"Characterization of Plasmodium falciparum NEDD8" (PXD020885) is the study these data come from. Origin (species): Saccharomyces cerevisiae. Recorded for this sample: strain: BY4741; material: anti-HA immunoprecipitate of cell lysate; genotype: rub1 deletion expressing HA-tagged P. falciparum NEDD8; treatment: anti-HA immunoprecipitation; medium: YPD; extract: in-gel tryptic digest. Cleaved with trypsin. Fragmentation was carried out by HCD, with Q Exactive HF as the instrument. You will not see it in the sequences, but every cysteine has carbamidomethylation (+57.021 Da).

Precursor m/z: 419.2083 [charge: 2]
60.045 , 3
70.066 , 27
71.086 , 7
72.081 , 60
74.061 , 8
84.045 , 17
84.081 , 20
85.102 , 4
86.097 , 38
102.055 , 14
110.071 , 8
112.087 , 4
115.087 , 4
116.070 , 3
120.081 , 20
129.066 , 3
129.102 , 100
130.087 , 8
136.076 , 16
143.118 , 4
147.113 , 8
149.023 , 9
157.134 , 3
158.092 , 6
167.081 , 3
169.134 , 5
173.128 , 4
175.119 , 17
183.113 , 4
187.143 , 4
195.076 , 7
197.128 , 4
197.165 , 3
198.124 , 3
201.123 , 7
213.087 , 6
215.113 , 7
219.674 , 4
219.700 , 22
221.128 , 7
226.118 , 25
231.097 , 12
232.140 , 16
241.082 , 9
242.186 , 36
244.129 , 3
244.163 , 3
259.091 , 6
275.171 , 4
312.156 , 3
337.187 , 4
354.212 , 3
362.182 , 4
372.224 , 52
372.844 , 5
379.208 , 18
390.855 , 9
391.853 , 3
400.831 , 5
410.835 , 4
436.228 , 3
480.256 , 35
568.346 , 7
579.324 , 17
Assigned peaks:
m/z 175.12: y1 +R
m/z 232.14: y2 +G
m/z 379.21: y3 +F
m/z 480.26: y4 +T
m/z 579.32: y5 +V
m/z 259.09: b2 +EE
m/z 158.09: y1-NH3
m/z 215.11: y2-NH3
m/z 362.18: y3-NH3
m/z 241.08: b2-H2O
m/z 102.06: a1
m/z 231.10: a2
m/z 72.08: immonium V
m/z 74.06: immonium T
m/z 84.05: immonium E-H2O
m/z 112.09: immonium R-NH3
m/z 120.08: immonium F
Best candidate: EEVTFGR
How sure: 99%
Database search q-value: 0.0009 | Source protein: 5'-3' exoribonuclease 1 (XRN1, P22147) | Organism: Saccharomyces cerevisiae | Precursor neutral mass: 836.402 Da